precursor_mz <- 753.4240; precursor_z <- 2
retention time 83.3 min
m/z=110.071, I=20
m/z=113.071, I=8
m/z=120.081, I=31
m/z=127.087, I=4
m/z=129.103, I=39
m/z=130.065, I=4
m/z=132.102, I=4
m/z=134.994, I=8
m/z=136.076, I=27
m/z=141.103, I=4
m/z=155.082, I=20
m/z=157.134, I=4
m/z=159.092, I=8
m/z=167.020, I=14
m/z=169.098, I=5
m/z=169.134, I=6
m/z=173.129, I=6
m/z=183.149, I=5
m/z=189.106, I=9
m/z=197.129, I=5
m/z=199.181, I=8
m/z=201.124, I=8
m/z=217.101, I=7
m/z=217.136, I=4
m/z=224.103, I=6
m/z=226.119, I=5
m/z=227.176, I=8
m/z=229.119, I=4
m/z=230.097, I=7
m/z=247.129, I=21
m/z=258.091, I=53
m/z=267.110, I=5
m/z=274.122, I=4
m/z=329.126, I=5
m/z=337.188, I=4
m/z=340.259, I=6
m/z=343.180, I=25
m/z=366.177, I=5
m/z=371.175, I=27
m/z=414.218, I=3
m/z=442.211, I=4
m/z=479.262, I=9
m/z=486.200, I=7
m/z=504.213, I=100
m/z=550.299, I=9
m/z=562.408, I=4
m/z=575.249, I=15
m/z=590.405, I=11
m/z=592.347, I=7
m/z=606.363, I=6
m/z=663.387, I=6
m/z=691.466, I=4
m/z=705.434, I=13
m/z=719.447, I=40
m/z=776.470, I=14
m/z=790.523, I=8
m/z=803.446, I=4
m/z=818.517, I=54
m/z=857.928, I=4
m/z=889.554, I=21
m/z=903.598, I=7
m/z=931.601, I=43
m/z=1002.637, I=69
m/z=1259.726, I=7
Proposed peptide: LLLIHEVLAPGCLD (99%)
Mods: none | Theoretical neutral mass: 1504.8323 Da | Share of listed intensity explained: 64% | Cleavages seen: 8 of 13 | Protein match: Glutathione S-transferase P (GSTP1, P09211) | Precursor neutral mass: 1504.833 Da | Residues whose order the peaks leave open: I4-H5, P10-C12, L13-D14
Fragment assignments:
- 504.213: y(5)+
- 1002.637: b(9)+
- 818.517: b(7)+
- 258.091: internal-PGC
- 931.601: b(8)+
- 719.447: b(6)+
- 371.175: internal-PGCL
- 247.129: y(2)+
- 155.082: internal-PG
- 110.071: imm H
- 575.249: y(6)+
- 590.405: b(5)+
- 189.106: internal-CL-CO
- 479.262: internal-IHEV
- 790.523: a(7)+
- 227.176: b(2)+
- 199.181: a(2)+
- 217.101: internal-CL
- 1259.726: b(12)+
- 486.200: y(5)-H2O+
- 340.259: b(3)+
- 366.177: internal-HEV
- 267.110: internal-HE
- 226.119: internal-APG
- 169.098: internal-AP
- 329.126: internal-APGC
- 562.408: a(5)+
- 274.122: internal-GCL
- 141.103: internal-AP-CO
- 127.087: internal-PG-CO
- 229.119: y(2)-H2O+

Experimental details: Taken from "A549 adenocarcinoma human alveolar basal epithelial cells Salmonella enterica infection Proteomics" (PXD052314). The study's record names Escherichia coli and Homo sapiens. Recorded for this sample: strain: A549; material: cells. The peptides went into the measurement without being digested by a protease. Note that the data were acquired on Orbitrap Exploris 480 with HCD fragmentation.